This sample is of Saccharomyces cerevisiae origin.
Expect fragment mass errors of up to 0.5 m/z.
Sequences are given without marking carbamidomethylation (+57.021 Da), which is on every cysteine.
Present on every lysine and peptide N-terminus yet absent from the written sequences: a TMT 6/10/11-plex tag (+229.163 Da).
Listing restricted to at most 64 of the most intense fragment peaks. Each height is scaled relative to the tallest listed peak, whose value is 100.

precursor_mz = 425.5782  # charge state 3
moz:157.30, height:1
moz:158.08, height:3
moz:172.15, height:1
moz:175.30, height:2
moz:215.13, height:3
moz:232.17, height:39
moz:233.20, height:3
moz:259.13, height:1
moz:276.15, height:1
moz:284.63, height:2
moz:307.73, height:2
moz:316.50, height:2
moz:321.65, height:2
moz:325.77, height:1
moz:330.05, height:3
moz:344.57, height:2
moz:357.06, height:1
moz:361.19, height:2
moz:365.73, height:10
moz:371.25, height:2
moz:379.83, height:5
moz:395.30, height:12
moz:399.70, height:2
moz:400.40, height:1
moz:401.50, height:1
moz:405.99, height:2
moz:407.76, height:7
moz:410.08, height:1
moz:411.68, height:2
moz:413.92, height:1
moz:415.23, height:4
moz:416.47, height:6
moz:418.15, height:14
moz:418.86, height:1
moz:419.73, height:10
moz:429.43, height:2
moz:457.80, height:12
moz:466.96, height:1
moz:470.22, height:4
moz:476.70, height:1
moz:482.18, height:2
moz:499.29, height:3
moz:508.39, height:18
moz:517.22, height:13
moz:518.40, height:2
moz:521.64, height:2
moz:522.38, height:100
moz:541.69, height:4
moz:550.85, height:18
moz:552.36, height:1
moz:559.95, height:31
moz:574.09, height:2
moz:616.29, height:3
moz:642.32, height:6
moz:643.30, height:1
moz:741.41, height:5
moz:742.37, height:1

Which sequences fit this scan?
  RLCVVGEGR, 0.99

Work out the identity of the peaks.
- 158.08: y1-17
- 215.13: y2-17
- 232.17: y2
- 418.15: y4
- 419.73: prec-18(3+)
- 429.43: b5(2+)
- 457.80: b6(2+)
- 499.29: b2
- 517.22: y5
- 518.40: y5+i
- 522.38: b7(2+)
- 550.85: b8(2+)
- 616.29: y6
- 642.32: b3-17
- 643.30: b3-17+i
- 741.41: b4-17
- 742.37: b4-17+i

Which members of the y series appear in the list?
y2, y4, y5 and y6.

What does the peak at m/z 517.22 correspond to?
Assignment for m/z 517.22: y5, i.e. the last 5 residues (VGEGR), charge 1+.

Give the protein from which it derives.
Actin-interacting protein 1 (AIP1, P46680), residues 130 to 138.